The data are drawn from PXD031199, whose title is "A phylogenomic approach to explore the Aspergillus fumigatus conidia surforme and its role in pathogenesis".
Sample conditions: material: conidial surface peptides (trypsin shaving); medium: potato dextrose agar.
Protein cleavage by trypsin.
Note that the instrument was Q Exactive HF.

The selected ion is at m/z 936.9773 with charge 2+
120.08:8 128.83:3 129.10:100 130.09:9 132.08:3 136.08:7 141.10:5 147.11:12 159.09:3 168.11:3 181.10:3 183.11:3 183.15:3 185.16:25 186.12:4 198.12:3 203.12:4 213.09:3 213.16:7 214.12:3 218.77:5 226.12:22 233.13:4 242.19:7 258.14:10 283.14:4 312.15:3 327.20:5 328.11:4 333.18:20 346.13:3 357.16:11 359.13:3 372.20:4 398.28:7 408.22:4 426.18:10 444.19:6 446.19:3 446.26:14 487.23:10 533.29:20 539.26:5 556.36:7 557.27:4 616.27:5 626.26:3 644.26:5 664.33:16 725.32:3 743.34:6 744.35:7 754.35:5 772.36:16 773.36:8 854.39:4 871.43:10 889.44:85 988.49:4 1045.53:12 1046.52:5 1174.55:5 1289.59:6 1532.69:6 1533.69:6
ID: VIKGWDEGVPQMSLGEK (prob. 0.99)
Mods: none; Theoretical neutral mass: 1871.9451 Da; Precursor mass error: -2.7 ppm; Explained intensity: 71%; Measured neutral mass: 1871.940 Da; Residues whose order the peaks leave open: V1-I2, P10-Q11, G15-E16
Annotation: [(129.10, "y1-18"), (130.09, "y1-17"), (147.11, "y1"), (159.09, "immonium W"), (185.16, "a2"), (186.12, "int. KG"), (198.12, "int. PQ-28"), (213.16, "b2"), (226.12, "int. PQ"), (242.19, "int. IK"), (258.14, "y2-18"), (333.18, "y3"), (357.16, "int. PQM"), (359.13, "int. GWD"), (372.20, "int. KGW"), (398.28, "b4"), (446.26, "y4"), (487.23, "int. KGWD"), (533.29, "y5"), (557.27, "int. PQMSL"), (664.33, "y6"), (871.43, "y8-18"), (889.44, "y8"), (988.49, "y9"), (1045.53, "y10"), (1174.55, "y11"), (1289.59, "y12"), (1532.69, "y14"), (1533.69, "y14+i")]